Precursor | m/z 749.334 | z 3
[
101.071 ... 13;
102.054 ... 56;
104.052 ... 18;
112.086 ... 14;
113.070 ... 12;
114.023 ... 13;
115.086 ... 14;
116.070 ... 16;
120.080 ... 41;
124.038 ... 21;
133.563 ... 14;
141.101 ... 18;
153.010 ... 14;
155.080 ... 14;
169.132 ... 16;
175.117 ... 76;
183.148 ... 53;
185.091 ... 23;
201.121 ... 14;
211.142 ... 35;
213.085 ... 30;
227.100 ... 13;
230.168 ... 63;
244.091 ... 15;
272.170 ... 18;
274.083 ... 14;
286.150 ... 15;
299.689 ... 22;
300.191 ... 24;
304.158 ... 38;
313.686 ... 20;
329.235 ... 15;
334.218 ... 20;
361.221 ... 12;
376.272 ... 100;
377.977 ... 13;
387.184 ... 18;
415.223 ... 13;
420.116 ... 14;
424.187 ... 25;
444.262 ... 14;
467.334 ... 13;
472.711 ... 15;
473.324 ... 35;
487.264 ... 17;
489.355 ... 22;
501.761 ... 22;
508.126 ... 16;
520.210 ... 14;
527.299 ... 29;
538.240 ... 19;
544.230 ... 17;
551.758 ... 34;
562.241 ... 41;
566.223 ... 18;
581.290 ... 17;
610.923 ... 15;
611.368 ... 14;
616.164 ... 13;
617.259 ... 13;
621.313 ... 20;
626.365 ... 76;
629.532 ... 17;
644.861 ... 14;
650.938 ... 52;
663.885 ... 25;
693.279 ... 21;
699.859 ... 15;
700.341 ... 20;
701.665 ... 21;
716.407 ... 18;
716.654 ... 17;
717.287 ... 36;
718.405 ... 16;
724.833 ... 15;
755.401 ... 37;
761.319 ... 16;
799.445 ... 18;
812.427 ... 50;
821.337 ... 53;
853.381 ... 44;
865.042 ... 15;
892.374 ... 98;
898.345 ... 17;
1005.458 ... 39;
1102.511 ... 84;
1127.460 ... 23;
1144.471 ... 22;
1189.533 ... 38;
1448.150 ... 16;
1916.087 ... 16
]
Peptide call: [+229.1629]-VDT[+79.9663]VEGM[+15.9949]SPLAQMEEER - 0.99
Mods: a TMT 6/10/11-plex tag on the N-terminus, phosphorylation on T3 and oxidation on M7
Calculated monoisotopic mass: 2244.9847 Da
Intensity explained: 43%
Backbone bonds with an ion: 12 of 16
Neutral mass: 2244.980 Da
Ions assigned: immonium Q = 101.071 | immonium E = 102.054 | immonium M = 104.052 | immonium R-NH3 = 112.086 | y1 = 175.117 | tag ion = 230.168 | y2-H2O = 286.150 | y2 = 304.158 | b1 = 329.235 | b2 = 444.262 | b3-H3PO4 = 527.299 | y4-H2O = 544.230 | y9^2 = 551.758 | y4 = 562.241 | b4-H3PO4 = 626.365 | y5 = 693.279 | b5-H3PO4 = 755.401 | b6-H3PO4 = 812.427 | y6 = 821.337 | b5 = 853.381 | y7 = 892.374 | y8 = 1005.458 | y9 = 1102.511 | b8 = 1144.471 | y10 = 1189.533

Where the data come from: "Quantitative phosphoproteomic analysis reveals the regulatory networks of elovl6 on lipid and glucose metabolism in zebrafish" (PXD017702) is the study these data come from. Taxon: Danio rerio. Sample details: material: liver; extract: IMAC phosphopeptide enrichment; tmt mix: wild type and elovl6 knockout livers. The proteins underwent trypsin digestion. Data were collected with HCD fragmentation on Q Exactive Plus.